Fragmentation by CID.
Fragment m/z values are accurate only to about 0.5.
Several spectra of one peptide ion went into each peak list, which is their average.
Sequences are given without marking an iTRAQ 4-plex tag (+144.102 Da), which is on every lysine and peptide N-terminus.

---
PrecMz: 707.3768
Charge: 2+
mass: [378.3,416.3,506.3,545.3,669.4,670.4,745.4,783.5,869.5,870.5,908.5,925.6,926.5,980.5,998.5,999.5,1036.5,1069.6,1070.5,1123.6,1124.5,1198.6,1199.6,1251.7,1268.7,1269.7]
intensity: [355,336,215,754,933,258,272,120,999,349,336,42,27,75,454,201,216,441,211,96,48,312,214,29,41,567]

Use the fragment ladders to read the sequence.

The precursor, m/z 707.3768 with charge state 2+, has neutral mass 1412.739 Da.

The y series goes from the C-terminus, and its starting value is water plus a proton (19.018):
y2 378.3: +359.3 = a gap, perhaps K(+144.10) + S
y3 506.3: +128.0 = Q
y4 669.4: +163.1 = Y
y6 869.5: +200.1 = a gap, perhaps A + E, or C + P, or L/I + S, or T + V
y7 998.5: +129.0 = E
y8 1069.6: +71.1 = A
y9 1198.6: +129.0 = E
Remainder from the last y ion to MH+: 215.1 = A with the terminal +144.10

b-ion ladder, read starting at the N-terminus, from a single proton (1.007):
b 416.3: +415.3 = a gap, perhaps D + R, after taking off the terminal +144.10
b 545.3: +129.0 = E
b 745.4: +200.1 = a gap, perhaps A + E, or C + P, or L/I + S, or T + V
b 908.5: +163.1 = Y
b 1036.5: +128.0 = Q
b 1123.6: +87.1 = S
Difference between MH+ less water and the last b ion: 272.1 = K(+144.10)

Partial sequence: AEAE[200.1]YQSK.

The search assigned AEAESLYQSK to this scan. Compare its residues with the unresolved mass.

200.1 = SL (calculated 200.116)
Calculated mass 1412.739 Da; observed 1412.739 Da.

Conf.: very strong, 99%
Matched peaks: y6 (869.5) | y4 (669.4) | b4 (545.3) | y7 (998.5) | y8 (1069.6) | y2 (378.3) | y6 13C (870.5) | b7 (908.5) | b3 (416.3) | y9 (1198.6) | b6 (745.4) | y4 13C (670.4) | b8 (1036.5) | y3 (506.3) | y9 13C (1199.6) | y8 13C (1070.5) | y7 13C (999.5) | b9 (1123.6) | y7-H2O (980.5) | b9 13C (1124.5)